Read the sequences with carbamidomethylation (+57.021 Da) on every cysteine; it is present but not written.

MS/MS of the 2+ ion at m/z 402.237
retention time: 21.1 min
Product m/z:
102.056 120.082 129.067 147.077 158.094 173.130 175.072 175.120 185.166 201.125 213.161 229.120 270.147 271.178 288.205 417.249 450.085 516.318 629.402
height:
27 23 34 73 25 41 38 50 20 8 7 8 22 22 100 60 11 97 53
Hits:
  SSLVELR (near certain, 99%)
Mods: none
Bonds covered: 5 of 6
Protein match: Biglycan (BGN, P21810)
Position in protein: 159-165
Taxon: Homo sapiens
Measured neutral mass: 802.459 Da
Cleavage: one end was not made by the enzyme
Residues whose order the peaks leave open: none
Annotated peaks:
* 175.12 = y1
* 288.21 = y2
* 417.25 = y3
* 516.32 = y4
* 629.40 = y5
* 175.07 = b2
* 158.09 = y1-NH3
* 271.18 = y2-NH3
* 270.15 = b3-H2O
* 147.08 = a2
* 173.13 = internal SL-CO
* 185.17 = internal LV-CO
* 201.13 = internal SL
* 213.16 = internal LV
* 229.12 = internal VE
* 102.06 = immonium E

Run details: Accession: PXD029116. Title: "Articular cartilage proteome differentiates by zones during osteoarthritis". Source species: Homo sapiens. Enzyme: trypsin. Spectra were acquired on Q Exactive.